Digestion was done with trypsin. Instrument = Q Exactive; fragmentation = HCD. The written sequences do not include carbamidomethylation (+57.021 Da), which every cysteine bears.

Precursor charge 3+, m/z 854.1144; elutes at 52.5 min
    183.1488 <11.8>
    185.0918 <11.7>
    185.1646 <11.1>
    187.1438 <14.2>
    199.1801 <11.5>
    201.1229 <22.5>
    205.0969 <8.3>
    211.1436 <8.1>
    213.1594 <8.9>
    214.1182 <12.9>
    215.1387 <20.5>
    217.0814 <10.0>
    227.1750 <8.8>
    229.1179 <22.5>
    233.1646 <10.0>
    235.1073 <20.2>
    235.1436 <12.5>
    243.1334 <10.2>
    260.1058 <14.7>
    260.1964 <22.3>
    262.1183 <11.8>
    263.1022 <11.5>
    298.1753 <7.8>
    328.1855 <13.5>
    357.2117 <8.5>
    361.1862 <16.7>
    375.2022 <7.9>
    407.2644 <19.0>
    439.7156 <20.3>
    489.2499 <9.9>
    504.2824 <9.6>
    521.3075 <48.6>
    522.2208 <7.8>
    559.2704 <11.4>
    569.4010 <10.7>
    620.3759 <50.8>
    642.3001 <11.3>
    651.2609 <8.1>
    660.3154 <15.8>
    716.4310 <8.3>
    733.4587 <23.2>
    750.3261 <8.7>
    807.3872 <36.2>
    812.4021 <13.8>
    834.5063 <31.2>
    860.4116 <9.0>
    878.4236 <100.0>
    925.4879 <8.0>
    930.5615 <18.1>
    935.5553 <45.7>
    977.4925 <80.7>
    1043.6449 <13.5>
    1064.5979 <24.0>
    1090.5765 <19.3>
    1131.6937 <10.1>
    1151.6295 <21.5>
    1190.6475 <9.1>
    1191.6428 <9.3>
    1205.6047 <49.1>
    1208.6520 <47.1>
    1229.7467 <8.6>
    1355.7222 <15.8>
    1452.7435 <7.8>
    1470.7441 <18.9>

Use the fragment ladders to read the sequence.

The precursor at m/z 854.1144 with charge 3+ has a neutral mass of 2559.321 Da.

y ladder as read from the C-terminus, with water plus a proton (19.018) as the base:
y2 260.1964: +241.1786 = a gap that could be K + L/I
y3 407.2644: +147.0680 = F
y4 521.3075: +114.0431 = N
y5 620.3759: +99.0684 = V
y6 733.4587: +113.0828 = L/I
y7 834.5063: +101.0476 = T
y8 935.5553: +101.0490 = T
y9 1064.5979: +129.0426 = E
y10 1151.6295: +87.0316 = S
y11 1208.6520: +57.0225 = G
y12 1355.7222: +147.0702 = F
y13 1470.7441: +115.0219 = D
Gap from the last y ion to MH+: 1089.58 = a stretch of undetermined residues

b series, read from the N-terminus, starting from a proton (1.007):
b ion 357.2117: +356.2044 = a stretch of undetermined residues
b ion 559.2704: +202.0587 = a gap that could be A + M, or D + S
b ion 660.3154: +101.0450 = T
b ion 807.3872: +147.0718 = F
b ion 878.4236: +71.0364 = A
b ion 977.4925: +99.0689 = V
b ion 1090.5765: +113.0840 = L/I
b ion 1205.6047: +115.0282 = D

Sequence with mass gaps: (356.2044 Da)(202.0587 Da)TFAVLDFGSETTLVNF(241.1786 Da). Read L as L or I.

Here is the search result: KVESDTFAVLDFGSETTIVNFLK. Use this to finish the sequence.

356.2044: KVE, 356.206 by calculation
202.0587: SD, 202.059 by calculation
241.1786: LK, 241.179 by calculation
Total: 2559.311 Da calculated, 2559.321 Da from the precursor.

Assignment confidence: 0.99
Fragment assignments: 185.1646 = int VL-CO; 187.1438 = int TI-CO; 201.1229 = int VE-CO; 205.0969 = int FG; 211.1436 = b2-NH3; 213.1594 = int VL; 214.1182 = int VN; 215.1387 = int TI; 217.0814 = int ES; 229.1179 = int VE; 235.1073 = int DF-CO; 260.1964 = y2; 262.1183 = int NF; 263.1022 = int DF; 328.1855 = int VLD; 357.2117 = b3; 361.1862 = int VNF; 375.2022 = int NFL; 407.2644 = y3; 439.7156 = b8^2+; 489.2499 = b9^2+; 504.2824 = y4-NH3; 521.3075 = y4; 559.2704 = b5; 620.3759 = y5; 660.3154 = b6; 716.4310 = y6-NH3; 733.4587 = y6; 807.3872 = b7; 834.5063 = y7; 860.4116 = b8-H2O; 878.4236 = b8; 935.5553 = y8; 977.4925 = b9; 1064.5979 = y9; 1090.5765 = b10; 1151.6295 = y10; 1190.6475 = y11-H2O; 1191.6428 = y11-H2O iso1; 1205.6047 = b11; 1208.6520 = y11; 1355.7222 = y12; 1452.7435 = y13-H2O; 1470.7441 = y13